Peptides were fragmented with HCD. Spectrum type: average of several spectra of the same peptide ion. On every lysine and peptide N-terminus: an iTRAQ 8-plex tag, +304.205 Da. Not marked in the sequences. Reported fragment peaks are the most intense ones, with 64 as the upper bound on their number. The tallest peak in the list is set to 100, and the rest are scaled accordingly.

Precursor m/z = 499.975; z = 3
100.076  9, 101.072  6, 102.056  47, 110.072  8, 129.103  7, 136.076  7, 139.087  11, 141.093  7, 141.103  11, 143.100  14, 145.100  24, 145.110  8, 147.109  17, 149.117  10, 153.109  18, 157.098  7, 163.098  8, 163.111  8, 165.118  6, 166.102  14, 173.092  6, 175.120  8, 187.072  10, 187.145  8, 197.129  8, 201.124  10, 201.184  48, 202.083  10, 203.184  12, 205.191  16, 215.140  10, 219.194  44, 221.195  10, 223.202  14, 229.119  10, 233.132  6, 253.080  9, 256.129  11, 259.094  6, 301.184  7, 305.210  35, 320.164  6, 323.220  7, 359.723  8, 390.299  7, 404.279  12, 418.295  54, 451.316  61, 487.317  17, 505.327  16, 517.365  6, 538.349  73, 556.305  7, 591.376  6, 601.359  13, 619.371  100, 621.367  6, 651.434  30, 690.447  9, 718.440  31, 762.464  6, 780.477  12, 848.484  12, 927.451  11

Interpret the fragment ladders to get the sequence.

Converting the precursor at m/z 499.975 (3+) to neutral mass gives 1496.903 Da.

y ions, from the C-terminus, starting at water plus a proton (19.018):
y1 451.316: +432.298 = K(+304.21)
y2 538.349: +87.033 = S
y3 651.434: +113.085 = L/I
y4 780.477: +129.043 = E
Spacing between the final y ion and MH+: 717.43 = a gap, left open

b ladder as read from the N-terminus, with a proton (1.007) as the base:
b1 418.295: +417.288 = L/I with the terminal +304.21
b2 505.327: +87.032 = S
b3 619.371: +114.044 = N
b4 718.440: +99.069 = V

So the match is ISNVELSK, and its mass works out to 1496.902 Da. The mass differences alone cannot distinguish L from I.

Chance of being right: 99%
Peak annotations: 451.316 is y1, 538.349 is y2, 651.434 is y3, 780.477 is y4, 418.295 is b1, 505.327 is b2, 619.371 is b3, 718.440 is b4, 762.464 is y4-18, 487.317 is b2-18, 601.359 is b3-18, 390.299 is a1, 591.376 is a3, 690.447 is a4, 201.124 is int(LS), 202.083 is int(SN), 229.119 is int(VE), 102.056 is E immonium, 305.210 is intact tag